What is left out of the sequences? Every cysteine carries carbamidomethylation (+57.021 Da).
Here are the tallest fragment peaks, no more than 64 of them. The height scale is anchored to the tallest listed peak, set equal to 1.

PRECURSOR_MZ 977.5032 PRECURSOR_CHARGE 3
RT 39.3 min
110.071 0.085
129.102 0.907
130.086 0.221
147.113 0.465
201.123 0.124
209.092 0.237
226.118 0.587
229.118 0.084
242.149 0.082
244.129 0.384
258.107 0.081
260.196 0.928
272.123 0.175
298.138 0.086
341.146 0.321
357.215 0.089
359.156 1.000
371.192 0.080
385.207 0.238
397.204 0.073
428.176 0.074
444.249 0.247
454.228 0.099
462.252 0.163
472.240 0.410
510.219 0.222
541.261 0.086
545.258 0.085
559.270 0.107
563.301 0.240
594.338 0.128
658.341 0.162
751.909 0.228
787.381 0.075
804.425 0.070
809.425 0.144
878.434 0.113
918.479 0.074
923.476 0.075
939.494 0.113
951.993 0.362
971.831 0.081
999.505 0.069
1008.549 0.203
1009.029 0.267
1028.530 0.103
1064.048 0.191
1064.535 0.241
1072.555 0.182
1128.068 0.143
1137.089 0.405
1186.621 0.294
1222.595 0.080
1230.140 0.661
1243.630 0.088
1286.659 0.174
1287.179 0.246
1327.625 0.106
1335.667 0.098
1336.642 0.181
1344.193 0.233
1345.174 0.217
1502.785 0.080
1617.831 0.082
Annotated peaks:
147.113  y1
260.196  y2
462.252  y4
563.301  y5
918.479  y8
594.338  y10(2+)
751.909  y13(2+)
1617.831  y14
809.425  y14(2+)
923.476  y16(2+)
951.993  y17(2+)
1008.549  y18(2+)
1072.555  y19(2+)
1137.089  y20(2+)
1186.621  y21(2+)
1230.140  y22(2+)
1286.659  y23(2+)
1344.193  y24(2+)
244.129  b2
359.156  b3
472.240  b4
559.270  b5
658.341  b6
787.381  b7
1028.530  b9
1064.048  b19(2+)
1128.068  b20(2+)
129.102  y1-18
130.086  y1-17
357.215  y3-18
444.249  y4-18
1335.667  y24-17(2+)
226.118  b2-18
341.146  b3-18
454.228  b4-18
541.261  b5-18
1327.625  b24-17(2+)
971.831  p-17(3+)
201.123  int. IS
229.118  int. DI
242.149  int. QL
258.107  int. EQ
371.192  int. EQL
ID: DKDISVEQLGIDDSIDRINQLTSDIK
ID confidence: 99%
Modifications: none
Molecular formula: C123H208N34O48
Theoretical neutral mass: 2929.4880 Da
Error: -0.1 ppm
Explained intensity: 78%
Bonds covered: 19 of 25
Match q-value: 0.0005
Protein: Uncharacterized protein (H312_01101, A0A059F2N8)
Residues: 276-301
Stretches of unproven order: D1-K2, I11-D12, S14-D16, R17-I18, S23-D24

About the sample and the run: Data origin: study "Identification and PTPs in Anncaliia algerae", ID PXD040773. Biological source: Anncaliia algerae. Experimental condition: material: purified polar tubes from germinated spores; extract: sequential extract: 2.5% SDS, then 2.5% SDS with 100 mM DTT. The protein sample was treated with trypsin for digestion. Measured on Q Exactive HF (HCD).